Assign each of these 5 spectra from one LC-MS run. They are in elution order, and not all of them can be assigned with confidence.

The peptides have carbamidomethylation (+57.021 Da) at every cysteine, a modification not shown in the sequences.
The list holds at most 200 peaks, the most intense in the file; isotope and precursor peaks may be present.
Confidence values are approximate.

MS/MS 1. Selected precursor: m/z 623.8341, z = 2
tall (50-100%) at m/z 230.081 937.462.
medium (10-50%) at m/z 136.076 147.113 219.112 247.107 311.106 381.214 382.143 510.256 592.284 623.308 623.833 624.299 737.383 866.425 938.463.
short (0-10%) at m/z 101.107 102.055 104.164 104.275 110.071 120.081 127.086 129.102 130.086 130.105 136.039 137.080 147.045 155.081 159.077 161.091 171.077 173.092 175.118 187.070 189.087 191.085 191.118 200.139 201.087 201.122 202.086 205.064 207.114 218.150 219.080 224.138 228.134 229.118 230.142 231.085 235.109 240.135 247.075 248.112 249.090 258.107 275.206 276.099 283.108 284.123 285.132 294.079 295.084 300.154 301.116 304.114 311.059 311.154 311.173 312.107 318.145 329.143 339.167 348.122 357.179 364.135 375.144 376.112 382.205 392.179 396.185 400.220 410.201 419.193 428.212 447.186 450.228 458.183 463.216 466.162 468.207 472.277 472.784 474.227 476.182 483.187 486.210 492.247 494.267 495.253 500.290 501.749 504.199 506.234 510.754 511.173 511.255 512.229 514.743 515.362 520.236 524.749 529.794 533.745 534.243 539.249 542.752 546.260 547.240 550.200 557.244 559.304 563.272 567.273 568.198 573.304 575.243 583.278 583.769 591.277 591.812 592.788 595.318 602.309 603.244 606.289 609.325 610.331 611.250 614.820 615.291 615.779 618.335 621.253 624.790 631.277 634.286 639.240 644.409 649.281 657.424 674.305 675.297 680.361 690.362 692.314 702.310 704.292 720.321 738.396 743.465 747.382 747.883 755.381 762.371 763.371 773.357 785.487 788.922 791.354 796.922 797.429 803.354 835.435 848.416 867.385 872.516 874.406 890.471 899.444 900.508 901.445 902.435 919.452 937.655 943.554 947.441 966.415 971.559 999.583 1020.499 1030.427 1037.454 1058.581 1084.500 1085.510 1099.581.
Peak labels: 101.11 -> immonium K, 102.06 -> immonium E, 161.09 -> a2, 171.08 -> b2-H2O, 175.12 -> y1, 189.09 -> b2, 304.11 -> b3, 472.28 -> y8++, 515.36 -> y4, 529.79 -> y9++, 623.83 -> precursor++, 644.41 -> y5, 872.52 -> y7, 943.55 -> y8, 1058.58 -> y9
First choice: TSDAEVEKVLR
Confidence in the match: 0.90
Competing matches: none
Error: -2.3 ppm
Share of listed intensity explained: 3%
Order not fixed by the main ion series: T1-S2, E5-V6, K8-L10
Another precursor seems to contribute: YM(+15.99)AEGAVEYAK (2+), giving 147.11 -> y1, 218.15 -> y2, 311.11 -> b2, 381.21 -> y3, 382.14 -> b3, 510.26 -> y4, 609.33 -> y5, 639.24 -> b6, 680.36 -> y6, 737.38 -> y7, 866.43 -> y8, 937.46 -> y9, 1084.50 -> y10

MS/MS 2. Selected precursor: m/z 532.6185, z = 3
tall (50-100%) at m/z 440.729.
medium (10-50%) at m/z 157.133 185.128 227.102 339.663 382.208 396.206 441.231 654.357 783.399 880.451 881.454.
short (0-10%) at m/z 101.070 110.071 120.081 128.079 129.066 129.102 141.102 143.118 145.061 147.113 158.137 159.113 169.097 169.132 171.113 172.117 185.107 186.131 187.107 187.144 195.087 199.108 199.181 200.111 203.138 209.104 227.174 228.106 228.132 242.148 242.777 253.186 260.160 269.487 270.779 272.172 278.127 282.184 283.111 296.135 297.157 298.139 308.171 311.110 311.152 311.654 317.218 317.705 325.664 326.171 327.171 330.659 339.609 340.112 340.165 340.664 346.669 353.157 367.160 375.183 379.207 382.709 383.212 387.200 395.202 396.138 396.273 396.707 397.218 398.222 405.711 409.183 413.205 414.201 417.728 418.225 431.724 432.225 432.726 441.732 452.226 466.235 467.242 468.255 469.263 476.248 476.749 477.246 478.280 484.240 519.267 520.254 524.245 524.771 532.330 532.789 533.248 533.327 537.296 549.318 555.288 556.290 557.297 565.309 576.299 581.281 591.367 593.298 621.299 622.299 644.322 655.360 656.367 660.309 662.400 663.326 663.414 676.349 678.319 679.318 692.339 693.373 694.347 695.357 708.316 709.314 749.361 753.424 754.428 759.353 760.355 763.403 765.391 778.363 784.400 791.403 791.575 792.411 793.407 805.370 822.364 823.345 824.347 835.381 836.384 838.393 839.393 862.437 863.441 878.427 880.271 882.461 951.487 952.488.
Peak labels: 110.07 -> immonium H, 129.10 -> y1-H2O, 147.11 -> y1, 159.11 -> y3++, 199.18 -> a2, 227.17 -> b2, 317.22 -> y3, 409.18 -> y9-H2O++, 478.28 -> b5, 576.30 -> y6, 591.37 -> b6, 662.40 -> b7, 663.33 -> y7, 778.36 -> y8, 835.38 -> y9, 836.38 -> y9 13C
First choice: ILHGGLAVGDSGSDGIK
Confidence in the match: 0.60
Competing matches: none
Another precursor seems to contribute: IAPEVSAHGIA (2+), giving 185.13 -> b2, 203.14 -> y2, 260.16 -> y3, 397.22 -> y4, 468.26 -> y5, 555.29 -> y6, 654.36 -> y7, 783.40 -> y8, 862.44 -> b9, 880.45 -> y9, 951.49 -> y10

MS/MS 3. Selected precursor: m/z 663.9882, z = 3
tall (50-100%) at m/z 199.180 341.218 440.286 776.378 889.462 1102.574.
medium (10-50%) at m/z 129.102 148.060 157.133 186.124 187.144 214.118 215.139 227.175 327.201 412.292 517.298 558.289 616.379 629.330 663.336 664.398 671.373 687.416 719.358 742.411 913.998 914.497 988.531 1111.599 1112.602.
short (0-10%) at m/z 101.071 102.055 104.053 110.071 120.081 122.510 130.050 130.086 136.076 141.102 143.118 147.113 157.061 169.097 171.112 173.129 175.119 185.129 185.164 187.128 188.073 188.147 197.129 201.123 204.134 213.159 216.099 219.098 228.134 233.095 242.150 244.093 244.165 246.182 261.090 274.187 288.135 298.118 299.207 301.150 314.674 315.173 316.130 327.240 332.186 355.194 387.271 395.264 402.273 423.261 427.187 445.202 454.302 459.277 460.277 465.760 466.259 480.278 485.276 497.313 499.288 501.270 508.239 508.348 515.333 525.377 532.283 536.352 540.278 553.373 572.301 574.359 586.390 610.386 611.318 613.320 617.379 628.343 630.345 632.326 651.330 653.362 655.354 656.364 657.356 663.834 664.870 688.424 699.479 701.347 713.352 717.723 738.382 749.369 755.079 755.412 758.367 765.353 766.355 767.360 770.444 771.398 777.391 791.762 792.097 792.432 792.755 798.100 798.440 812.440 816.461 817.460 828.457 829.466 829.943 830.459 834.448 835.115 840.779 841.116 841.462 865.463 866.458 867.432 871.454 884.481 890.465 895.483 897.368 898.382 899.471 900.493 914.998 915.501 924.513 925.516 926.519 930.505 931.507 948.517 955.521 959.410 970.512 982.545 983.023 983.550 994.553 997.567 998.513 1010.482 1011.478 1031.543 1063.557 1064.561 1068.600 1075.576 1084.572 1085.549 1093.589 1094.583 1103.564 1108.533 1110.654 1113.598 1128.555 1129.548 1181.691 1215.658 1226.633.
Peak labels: 101.07 -> immonium Q, 102.06 -> immonium E, 104.05 -> immonium M, 143.12 -> a2, 171.11 -> b2, 175.12 -> y1, 242.15 -> b3, 274.19 -> y2, 387.27 -> y3, 465.76 -> y8++, 515.33 -> y4, 616.38 -> y5, 617.38 -> y5 13C, 687.42 -> y6, 688.42 -> y6 13C, 713.35 -> b7, 816.46 -> y7, 817.46 -> y7 13C, 930.51 -> y8, 931.51 -> y8 13C, 959.41 -> b9, 1031.54 -> y9, 1128.56 -> y10-H2O
First choice: LGAIDENMDTNEATQLVR
Confidence in the match: 0.90
Competing matches: none
Error: -2.3 ppm
Share of listed intensity explained: 8%
Order not fixed by the main ion series: L1-G2, I4-N7, M8-D9
Another precursor seems to contribute: IINVLGSDGKLAE (2+), giving 148.06 -> y1, 219.10 -> y2, 227.18 -> b2, 341.22 -> b3, 440.29 -> b4, 460.28 -> y4, 517.30 -> y5, 553.37 -> b5, 632.33 -> y6, 719.36 -> y7, 776.38 -> y8, 889.46 -> y9, 988.53 -> y10, 997.57 -> b10, 1102.57 -> y11, 1110.65 -> b11, 1181.69 -> b12, 1215.66 -> y12

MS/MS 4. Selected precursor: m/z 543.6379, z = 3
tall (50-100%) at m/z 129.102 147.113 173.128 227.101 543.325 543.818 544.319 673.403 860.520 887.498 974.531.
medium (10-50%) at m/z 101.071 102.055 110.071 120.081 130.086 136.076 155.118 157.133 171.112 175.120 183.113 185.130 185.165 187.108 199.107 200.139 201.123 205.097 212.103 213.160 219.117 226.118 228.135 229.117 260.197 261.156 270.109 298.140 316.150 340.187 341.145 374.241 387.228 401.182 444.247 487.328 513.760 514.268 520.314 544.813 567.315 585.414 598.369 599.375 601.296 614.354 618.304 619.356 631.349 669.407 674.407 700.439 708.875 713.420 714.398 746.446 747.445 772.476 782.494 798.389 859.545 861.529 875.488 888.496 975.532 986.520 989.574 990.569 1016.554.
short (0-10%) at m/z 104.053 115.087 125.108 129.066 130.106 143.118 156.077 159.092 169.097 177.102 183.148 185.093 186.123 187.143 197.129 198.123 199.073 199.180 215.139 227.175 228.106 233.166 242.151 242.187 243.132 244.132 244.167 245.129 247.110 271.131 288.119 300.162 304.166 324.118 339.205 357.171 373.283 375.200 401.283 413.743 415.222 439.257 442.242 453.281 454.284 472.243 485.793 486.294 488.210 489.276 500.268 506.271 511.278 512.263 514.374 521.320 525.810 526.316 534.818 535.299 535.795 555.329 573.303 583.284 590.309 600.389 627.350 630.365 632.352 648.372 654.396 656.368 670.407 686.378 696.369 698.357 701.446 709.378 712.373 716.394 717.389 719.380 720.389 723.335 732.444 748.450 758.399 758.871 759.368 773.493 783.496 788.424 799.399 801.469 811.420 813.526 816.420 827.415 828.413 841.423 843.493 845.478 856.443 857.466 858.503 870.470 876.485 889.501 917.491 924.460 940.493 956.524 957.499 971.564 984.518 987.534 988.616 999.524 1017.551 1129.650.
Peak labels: 101.07 -> immonium Q, 110.07 -> immonium H, 120.08 -> immonium F, 129.10 -> y1-H2O, 130.09 -> y1-NH3, 130.11 -> y1-H2O 13C, 147.11 -> y1, 185.17 -> a2, 213.16 -> b2, 242.19 -> y2-H2O, 260.20 -> y2, 500.27 -> b5, 555.33 -> y5, 654.40 -> y6, 708.88 -> y13++, 709.38 -> y13++ 13C, 811.42 -> b8-NH3, 957.50 -> b9-H2O, 999.52 -> y9-NH3, 1016.55 -> y9, 1017.55 -> y9 13C
First choice: IVDTALQSFVTHGIK
Confidence in the match: 0.65
Competing matches: none
Another precursor seems to contribute: LSDVWLLNK (2+), giving 201.12 -> b2, 261.16 -> y2, 316.15 -> b3, 374.24 -> y3, 601.30 -> b5, 673.40 -> y5, 772.48 -> y6, 887.50 -> y7, 974.53 -> y8

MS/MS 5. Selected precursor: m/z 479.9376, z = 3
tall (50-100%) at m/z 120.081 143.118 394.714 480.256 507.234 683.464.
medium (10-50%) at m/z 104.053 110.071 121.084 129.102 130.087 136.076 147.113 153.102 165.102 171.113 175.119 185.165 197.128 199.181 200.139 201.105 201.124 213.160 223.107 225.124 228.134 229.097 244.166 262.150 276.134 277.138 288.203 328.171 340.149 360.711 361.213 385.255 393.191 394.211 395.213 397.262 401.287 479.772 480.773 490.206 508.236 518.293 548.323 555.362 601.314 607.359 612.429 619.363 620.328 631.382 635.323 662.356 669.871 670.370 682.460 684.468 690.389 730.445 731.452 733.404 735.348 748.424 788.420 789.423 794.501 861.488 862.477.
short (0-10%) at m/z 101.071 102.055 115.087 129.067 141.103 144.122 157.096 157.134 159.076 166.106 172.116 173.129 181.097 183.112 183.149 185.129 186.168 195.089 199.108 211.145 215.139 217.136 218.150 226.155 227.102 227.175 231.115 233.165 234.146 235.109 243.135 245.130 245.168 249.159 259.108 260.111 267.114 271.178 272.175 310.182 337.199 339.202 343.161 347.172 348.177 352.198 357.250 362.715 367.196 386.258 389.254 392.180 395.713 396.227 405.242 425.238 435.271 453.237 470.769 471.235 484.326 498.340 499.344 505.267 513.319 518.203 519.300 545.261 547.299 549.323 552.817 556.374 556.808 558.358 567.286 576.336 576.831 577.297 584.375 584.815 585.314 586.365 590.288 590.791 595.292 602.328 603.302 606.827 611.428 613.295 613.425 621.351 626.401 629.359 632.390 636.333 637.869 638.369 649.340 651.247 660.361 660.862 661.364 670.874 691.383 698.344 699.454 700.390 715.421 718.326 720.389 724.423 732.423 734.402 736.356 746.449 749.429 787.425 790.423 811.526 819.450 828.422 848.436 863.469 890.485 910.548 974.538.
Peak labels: 104.05 -> immonium M, 110.07 -> immonium H, 129.10 -> a2, 157.10 -> b2, 175.12 -> y1, 271.18 -> y2-NH3, 288.20 -> y2, 310.18 -> y5++, 401.29 -> y3, 484.33 -> y4-CH4SO, 548.32 -> y4, 549.32 -> y4 13C, 552.82 -> y11-CH4SO++, 555.36 -> y5-CH4SO, 567.29 -> b12-NH3++, 584.82 -> y11++, 585.31 -> y11++ 13C, 602.33 -> y5-NH3, 619.36 -> y5, 626.40 -> y6-CH4SO, 635.32 -> b7, 637.87 -> y13-CH4SO++, 638.37 -> y13-CH4SO++ 13C, 661.36 -> y13-NH3++, 669.87 -> y13++, 670.37 -> y13++ 13C, 670.87 -> y13++ 13C2, 690.39 -> y6, 748.42 -> b8, 749.43 -> b8 13C, 819.45 -> b9, 890.49 -> b10, 910.55 -> y9-CH4SO, 974.54 -> y9
First choice: VGIGHGNLAAM(+15.99)LLR
Confidence in the match: 0.99
Competing matches: none
Error: -0.9 ppm
Share of listed intensity explained: 17%
Order not fixed by the main ion series: G4-H5, G6-N7
Another precursor seems to contribute: FQAILPLR (2+), giving 276.13 -> b2, 347.17 -> b3, 385.26 -> y3, 498.34 -> y4, 611.43 -> y5, 682.46 -> y6

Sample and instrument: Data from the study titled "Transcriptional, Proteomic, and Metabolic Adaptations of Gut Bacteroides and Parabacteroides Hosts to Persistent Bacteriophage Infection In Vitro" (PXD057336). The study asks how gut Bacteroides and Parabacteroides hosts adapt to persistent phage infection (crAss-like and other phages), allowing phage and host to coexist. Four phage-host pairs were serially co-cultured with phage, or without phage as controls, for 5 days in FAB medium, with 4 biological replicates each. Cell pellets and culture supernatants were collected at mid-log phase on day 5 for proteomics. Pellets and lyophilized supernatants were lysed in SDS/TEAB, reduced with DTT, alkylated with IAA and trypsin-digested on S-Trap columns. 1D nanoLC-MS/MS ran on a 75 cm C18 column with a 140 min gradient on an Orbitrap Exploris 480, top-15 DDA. Digest: trypsin. Setup: Orbitrap Exploris 480, HCD.